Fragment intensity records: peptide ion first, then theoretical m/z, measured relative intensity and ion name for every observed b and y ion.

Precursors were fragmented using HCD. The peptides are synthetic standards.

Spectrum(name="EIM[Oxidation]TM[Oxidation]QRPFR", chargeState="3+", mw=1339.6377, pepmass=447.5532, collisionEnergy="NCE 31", mz=[175.119, 210.124, 243.134, 288.174, 352.204, 419.240, 425.721, 476.245, 549.763, 606.305], int=[24, 1, 4, 7, 28, 25, 40, 100, 61, 1], assignment=["y1", "y3^2+", "b2", "y4^2+", "y5^2+", "y3", "y6^2+", "y7^2+", "y8^2+", "y9^2+"])

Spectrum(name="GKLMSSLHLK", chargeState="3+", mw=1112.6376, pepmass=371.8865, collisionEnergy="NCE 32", mz=[147.113, 186.124, 199.132, 255.674, 260.197, 299.208, 342.706, 397.256, 408.226, 430.248, 464.768, 510.340, 517.280, 597.372, 604.312, 684.404, 717.396, 815.444], int=[35, 67, 16, 5, 34, 28, 5, 59, 5, 7, 1, 17, 2, 29, 4, 100, 2, 31], assignment=["y1", "b2", "y3^2+", "y4^2+", "y2", "b3", "y6^2+", "y3", "y7^2+", "b4", "y8^2+", "y4", "b5", "y5", "b6", "y6", "b7", "y7"])

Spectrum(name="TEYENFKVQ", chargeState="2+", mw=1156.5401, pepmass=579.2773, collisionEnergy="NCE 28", mz=[147.076, 231.098, 246.145, 374.240, 394.161, 464.232, 521.308, 523.203, 635.351, 764.394, 784.315, 912.410, 927.457, 1011.478, 1056.500], int=[20, 100, 12, 22, 12, 19, 18, 7, 46, 42, 4, 3, 84, 8, 3], assignment=["y1", "b2", "y2", "y3", "b3", "y7^2+", "y4", "b4", "y5", "y6", "b6", "b7", "y7", "b8", "y8"])

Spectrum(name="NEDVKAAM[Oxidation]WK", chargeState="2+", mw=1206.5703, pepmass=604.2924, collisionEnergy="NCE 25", mz=[147.113, 244.093, 333.192, 359.120, 375.702, 425.236, 438.200, 458.188, 480.228, 482.750, 531.240, 547.271, 551.265, 586.283, 622.302, 657.320, 728.357, 750.397, 849.465, 875.393, 964.492, 1061.472, 1093.535], int=[22, 82, 25, 91, 5, 24, 2, 50, 15, 79, 1, 42, 31, 19, 100, 15, 10, 86, 50, 17, 58, 13, 3], assignment=["y1", "b2", "y2", "b3", "y6^2+", "y7^2+", "b8^2+", "b4", "y3", "y8^2+", "b9^2+", "y9^2+", "y4", "b5", "y5", "b6", "b7", "y6", "y7", "b8", "y8", "b9", "y9"])

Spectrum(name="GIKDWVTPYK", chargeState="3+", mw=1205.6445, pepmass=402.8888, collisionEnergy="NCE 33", mz=[147.113, 171.113, 204.118, 254.642, 299.208, 300.661, 310.176, 400.719, 407.229, 414.235, 508.277, 600.314, 607.345, 699.382, 793.424, 908.451], int=[53, 21, 17, 4, 4, 2, 68, 1, 100, 31, 63, 41, 5, 10, 2, 2], assignment=["y1", "b2", "y3^2+", "y4^2+", "b3", "b5^2+", "y2", "b7^2+", "y3", "b4", "y4", "b5", "y5", "b6", "y6", "y7"])

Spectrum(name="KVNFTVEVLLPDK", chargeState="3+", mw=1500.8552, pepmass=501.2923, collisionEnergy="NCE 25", mz=[147.113, 236.642, 262.140, 293.184, 295.668, 342.214, 342.718, 345.203, 359.193, 407.239, 409.724, 456.774, 459.258, 472.277, 489.282, 515.800, 585.361, 590.330, 684.429, 689.398, 813.472, 818.441, 912.540, 917.509, 1030.593], int=[6, 1, 5, 5, 7, 2, 9, 1, 100, 1, 9, 2, 7, 54, 10, 3, 64, 34, 43, 41, 42, 56, 5, 29, 9], assignment=["y1", "y4^2+", "y2", "y5^2+", "b5^2+", "b3", "y6^2+", "b6^2+", "y3", "y7^2+", "b7^2+", "y8^2+", "b8^2+", "y4", "b4", "b9^2+", "y5", "b5", "y6", "b6", "y7", "b7", "y8", "b8", "b9"])

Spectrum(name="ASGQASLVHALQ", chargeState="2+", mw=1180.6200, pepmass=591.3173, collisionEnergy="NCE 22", mz=[147.076, 159.076, 260.160, 331.198, 344.156, 415.194, 461.741, 468.257, 483.772, 512.283, 518.283, 555.799, 567.325, 680.409, 767.441, 838.478, 922.474, 1023.558, 1035.558], int=[100, 20, 8, 10, 34, 39, 15, 23, 18, 28, 25, 15, 29, 29, 77, 72, 17, 26, 81], assignment=["y1", "b2", "y2", "y3", "b4", "b5", "b10^2+", "y4", "y9^2+", "y10^2+", "b11^2+", "y11^2+", "y5", "y6", "y7", "y8", "b10", "y10", "b11"])

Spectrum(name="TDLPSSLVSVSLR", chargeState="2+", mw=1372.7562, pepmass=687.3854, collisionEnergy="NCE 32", mz=[175.119, 217.082, 288.203, 330.166, 375.235, 474.303, 522.806, 561.336, 579.348, 660.404, 714.367, 773.488, 860.520, 947.552, 1044.605, 1157.689], int=[5, 32, 1, 7, 7, 5, 44, 33, 7, 32, 1, 15, 25, 35, 100, 4], assignment=["y1", "b2", "y2", "b3", "y3", "y4", "y10^2+", "y5", "y11^2+", "y6", "b7", "y7", "y8", "y9", "y10", "y11"])